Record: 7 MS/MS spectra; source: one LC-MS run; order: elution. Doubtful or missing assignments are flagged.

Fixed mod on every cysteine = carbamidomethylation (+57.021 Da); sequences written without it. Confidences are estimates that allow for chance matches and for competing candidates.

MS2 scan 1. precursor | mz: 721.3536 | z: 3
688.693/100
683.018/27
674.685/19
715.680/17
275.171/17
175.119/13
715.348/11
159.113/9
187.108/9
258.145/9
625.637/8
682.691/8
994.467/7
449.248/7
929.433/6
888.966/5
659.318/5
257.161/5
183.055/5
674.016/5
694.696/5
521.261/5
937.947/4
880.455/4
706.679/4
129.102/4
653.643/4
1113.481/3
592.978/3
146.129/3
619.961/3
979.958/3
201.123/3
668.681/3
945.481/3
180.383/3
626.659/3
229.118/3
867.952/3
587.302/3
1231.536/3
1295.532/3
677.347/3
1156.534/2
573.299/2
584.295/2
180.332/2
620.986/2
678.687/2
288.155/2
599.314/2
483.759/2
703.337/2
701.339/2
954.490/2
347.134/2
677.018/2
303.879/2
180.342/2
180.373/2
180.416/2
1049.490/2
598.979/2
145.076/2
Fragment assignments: y1 at 175.119, y5 at 573.299, y8²⁺ at 449.248, y17²⁺ at 937.947, y17³⁺ at 625.637, y18³⁺ at 659.318, b2 at 187.108, b3 at 288.155, b19²⁺ at 994.467, y8-NH3 at 880.455, y9-H3PO4²⁺ at 483.759, y17-H3PO4²⁺ at 888.966, y17-NH3²⁺ at 929.433, y18-NH3²⁺ at 979.958, b12-H3PO4²⁺ at 584.295, b19-H3PO4²⁺ at 945.481, a2 at 159.113, prec-H3PO4³⁺ at 688.693, prec-H2O³⁺ at 715.348, prec-NH3³⁺ at 715.680, internal-VT at 201.123
Best hit: SVTPSEGAGRRS(ph)PARPATER [0.85]
PTMs: phosphorylation on S12
Explained intensity: 55%

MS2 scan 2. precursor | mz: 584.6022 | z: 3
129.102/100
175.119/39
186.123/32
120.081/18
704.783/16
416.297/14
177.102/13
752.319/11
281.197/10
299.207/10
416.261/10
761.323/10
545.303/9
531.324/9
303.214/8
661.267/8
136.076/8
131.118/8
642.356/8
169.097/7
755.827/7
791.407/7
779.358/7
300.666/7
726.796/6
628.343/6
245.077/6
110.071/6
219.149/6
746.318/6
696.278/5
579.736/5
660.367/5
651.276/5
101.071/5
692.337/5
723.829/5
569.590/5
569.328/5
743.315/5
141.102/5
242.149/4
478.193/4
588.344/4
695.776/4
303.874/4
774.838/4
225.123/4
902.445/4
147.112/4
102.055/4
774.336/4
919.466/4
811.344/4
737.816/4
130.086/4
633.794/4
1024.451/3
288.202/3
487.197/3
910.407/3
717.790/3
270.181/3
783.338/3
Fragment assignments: y1 at 175.119, y5 at 651.276, y7 at 910.407, y8 at 1024.451, y10²⁺ at 633.794, y12²⁺ at 755.827, b2 at 242.149, y12-CH4SO²⁺ at 723.829, y13-NH3²⁺ at 811.344, b2-NH3 at 225.123, imm Q at 101.071, imm E at 102.055
Best hit: LQDEIQ(deam)NMKEEM(ox)AR [0.75]; LQDEIQN(deam)MKEEM(ox)AR [0.05]

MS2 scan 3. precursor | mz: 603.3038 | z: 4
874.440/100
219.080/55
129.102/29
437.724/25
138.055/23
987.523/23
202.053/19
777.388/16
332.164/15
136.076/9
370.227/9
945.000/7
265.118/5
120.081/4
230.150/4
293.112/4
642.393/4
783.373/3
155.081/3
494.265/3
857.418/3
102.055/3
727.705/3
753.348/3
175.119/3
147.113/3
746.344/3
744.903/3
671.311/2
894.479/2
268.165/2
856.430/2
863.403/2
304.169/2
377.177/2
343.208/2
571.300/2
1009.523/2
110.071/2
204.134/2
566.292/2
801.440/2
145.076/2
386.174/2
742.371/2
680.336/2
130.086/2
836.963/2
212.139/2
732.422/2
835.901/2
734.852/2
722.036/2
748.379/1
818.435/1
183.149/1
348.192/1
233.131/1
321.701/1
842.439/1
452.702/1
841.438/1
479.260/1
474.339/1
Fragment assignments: y1 at 147.113, y8 at 818.435, b6 at 742.371, b7 at 841.438, b12²⁺ at 746.344, y1-H2O at 129.102, y1-NH3 at 130.086, imm E at 102.055, imm F at 120.081, b7+i at 842.439
Best hit: VKEQQEVVFN(deam)CEVNTEGAKAK isolated at M+2 [0.40]; VKEQQEVVFNCEVNTEGAKAK isolated at M+3 [0.15]

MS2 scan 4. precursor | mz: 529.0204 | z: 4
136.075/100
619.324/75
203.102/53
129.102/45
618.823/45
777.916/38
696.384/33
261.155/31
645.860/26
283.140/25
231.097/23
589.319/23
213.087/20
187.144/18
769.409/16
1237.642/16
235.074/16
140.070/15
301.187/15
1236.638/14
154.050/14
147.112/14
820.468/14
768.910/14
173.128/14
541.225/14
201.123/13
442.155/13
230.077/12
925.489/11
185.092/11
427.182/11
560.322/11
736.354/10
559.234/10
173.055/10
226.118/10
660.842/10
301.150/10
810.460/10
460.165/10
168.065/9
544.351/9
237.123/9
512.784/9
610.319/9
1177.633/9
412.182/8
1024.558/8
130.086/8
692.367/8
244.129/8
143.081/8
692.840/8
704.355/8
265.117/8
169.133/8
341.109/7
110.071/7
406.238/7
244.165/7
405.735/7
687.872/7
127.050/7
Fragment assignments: y1 at 147.112, y2 at 261.155, y5 at 692.367, y6 at 820.468, y9 at 1177.633, y9²⁺ at 589.319, y10²⁺ at 645.860, y11²⁺ at 696.384, y12²⁺ at 777.916, b2 at 231.097, b5 at 460.165, b6 at 559.234, y1-H2O at 129.102, y1-NH3 at 130.086, y2-NH3 at 244.129, y11-NH3²⁺ at 687.872, y12-H2O²⁺ at 768.910, y12-NH3²⁺ at 769.409, b2-H2O at 213.087, b5-H2O at 442.155, b6-H2O at 541.225, a2 at 203.102, internal-GD at 173.055, internal-ND at 230.077, internal-YT-CO at 237.123, internal-YT at 265.117, internal-KQW(kyn)I at 560.322, imm Y at 136.075
Best hit: TEGDGVYTLNDKKQW(kyn)INK [0.75]

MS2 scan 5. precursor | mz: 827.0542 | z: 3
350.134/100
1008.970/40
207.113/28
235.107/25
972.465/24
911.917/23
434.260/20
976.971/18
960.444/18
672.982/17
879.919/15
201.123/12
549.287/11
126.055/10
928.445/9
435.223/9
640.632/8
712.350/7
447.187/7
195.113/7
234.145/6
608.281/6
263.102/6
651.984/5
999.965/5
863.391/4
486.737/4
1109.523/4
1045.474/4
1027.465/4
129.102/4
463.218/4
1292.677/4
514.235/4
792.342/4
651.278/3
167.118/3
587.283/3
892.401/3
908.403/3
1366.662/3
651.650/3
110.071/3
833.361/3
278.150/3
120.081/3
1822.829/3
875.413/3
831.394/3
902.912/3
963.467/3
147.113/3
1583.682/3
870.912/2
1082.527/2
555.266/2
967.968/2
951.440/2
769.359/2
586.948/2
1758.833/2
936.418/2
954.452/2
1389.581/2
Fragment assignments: y1 at 147.113, y2 at 234.145, y4 at 434.260, y5 at 549.287, y6 at 712.350, y7 at 875.413, y8 at 972.465, y8²⁺ at 486.737, y9 at 1109.523, y9²⁺ at 555.266, y11 at 1366.662, y14²⁺ at 863.391, y15 at 1822.829, y15²⁺ at 911.917, y16²⁺ at 960.444, y17²⁺ at 1008.970, b2 at 235.107, b3 at 350.134, b4 at 463.218, y1-H2O at 129.102, y8-H2O at 954.452, y14-CH4SO²⁺ at 831.394, y15-CH4SO at 1758.833, y15-CH4SO²⁺ at 879.919, y15-H2O²⁺ at 902.912, y16-CH4SO²⁺ at 928.445, y16-H2O²⁺ at 951.440, y17-CH4SO²⁺ at 976.971, y17-H2O²⁺ at 999.965, a2 at 207.113, a4 at 435.223, internal-PP-CO at 167.118, internal-PP at 195.113, internal-SI at 201.123, internal-FD at 263.102, internal-PPPPM(ox)D at 651.278, imm H at 110.071, imm F at 120.081
Best hit: SFDIPPPPM(ox)DEKHPYYN(deam)SISK [0.95]
PTMs: oxidation on M9 and deamidation on N17
Explained intensity: 80%

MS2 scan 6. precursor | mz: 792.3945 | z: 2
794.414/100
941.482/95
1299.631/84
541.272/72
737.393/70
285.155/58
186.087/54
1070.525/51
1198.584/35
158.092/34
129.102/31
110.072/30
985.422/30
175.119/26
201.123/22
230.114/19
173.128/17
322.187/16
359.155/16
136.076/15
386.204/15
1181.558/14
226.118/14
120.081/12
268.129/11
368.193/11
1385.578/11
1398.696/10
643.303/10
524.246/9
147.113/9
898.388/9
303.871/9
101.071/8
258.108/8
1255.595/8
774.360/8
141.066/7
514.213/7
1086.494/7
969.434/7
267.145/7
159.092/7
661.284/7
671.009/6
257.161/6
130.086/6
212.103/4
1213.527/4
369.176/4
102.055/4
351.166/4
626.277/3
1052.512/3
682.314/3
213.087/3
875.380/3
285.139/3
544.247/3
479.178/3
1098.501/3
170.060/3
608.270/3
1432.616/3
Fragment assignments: y1 at 175.119, y5 at 541.272, y7 at 737.393, y8 at 794.414, y9 at 941.482, y10 at 1070.525, y11 at 1198.584, y12 at 1299.631, y13 at 1398.696, b2 at 186.087, b3 at 285.155, b4 at 386.204, b6 at 643.303, b12 at 1255.595, y5-NH3 at 524.246, y10-H2O at 1052.512, y11-NH3 at 1181.558, b3-H2O at 267.145, b3-NH3 at 268.129, b4-H2O at 368.193, b4-NH3 at 369.176, b6-NH3 at 626.277, a2 at 158.092, a3 at 257.161, internal-VT-CO at 173.128, internal-VT at 201.123, internal-TQ-H2O at 212.103, internal-PD at 213.087, internal-TQ at 230.114, internal-QE at 258.108, internal-TQE at 359.155, imm Q at 101.071, imm E at 102.055, imm F at 120.081
Best hit: NAVTQEFGPVPDT(-h2o)AR [0.50]; NAVTQEFGPVPD(-h2o)TAR [0.35]

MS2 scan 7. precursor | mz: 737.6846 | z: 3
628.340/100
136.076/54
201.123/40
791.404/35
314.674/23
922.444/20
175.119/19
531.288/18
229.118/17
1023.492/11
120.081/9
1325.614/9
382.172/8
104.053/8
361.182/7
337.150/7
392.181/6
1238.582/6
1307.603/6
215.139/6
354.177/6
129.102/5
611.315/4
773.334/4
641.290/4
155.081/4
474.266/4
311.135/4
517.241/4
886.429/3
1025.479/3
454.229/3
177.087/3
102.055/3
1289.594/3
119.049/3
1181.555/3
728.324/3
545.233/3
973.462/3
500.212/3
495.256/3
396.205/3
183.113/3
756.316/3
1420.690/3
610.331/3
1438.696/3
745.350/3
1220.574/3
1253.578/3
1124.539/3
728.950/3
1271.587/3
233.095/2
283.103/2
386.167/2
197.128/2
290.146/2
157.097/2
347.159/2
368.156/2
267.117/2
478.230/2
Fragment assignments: y1 at 175.119, y2 at 290.146, y3 at 361.182, y4 at 474.266, y5 at 531.288, y6 at 628.340, y6²⁺ at 314.674, y7 at 791.404, y7²⁺ at 396.205, y8 at 922.444, y9 at 1023.492, y10 at 1124.539, y11 at 1181.555, y12 at 1238.582, y13 at 1325.614, y14 at 1438.696, b2 at 229.118, b3 at 392.181, b8 at 886.429, b9 at 973.462, b13 at 1289.594, y6-H2O at 610.331, y6-NH3 at 611.315, y12-H2O at 1220.574, y13-H2O at 1307.603, y14-H2O at 1420.690, b7-NH3 at 756.316, b13-H2O at 1271.587, a2 at 201.123, internal-PG at 155.081, internal-TM at 233.095, internal-AN(-nh3)N at 283.103, internal-N(-nh3)NV at 311.135, internal-AN(-nh3)NV at 382.172, internal-PGIAD at 454.229, imm M at 104.053, imm Y at 136.076
Best hit: DLYAN(-nh3)NVLSGGTTMYPGIADR [0.35]; DLYANN(-nh3)VLSGGTTMYPGIADR [0.35]

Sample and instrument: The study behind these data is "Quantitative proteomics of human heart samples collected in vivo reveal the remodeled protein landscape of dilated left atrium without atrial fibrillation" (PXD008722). Sample: Homo sapiens. Experimental condition: material: right atrium biopsy; clinical group: mitral valve regurgitation; fraction: 11. Enzymatic digestion was performed using trypsin. The peptide ions were fragmented by HCD; the mass spectrometer was Q Exactive.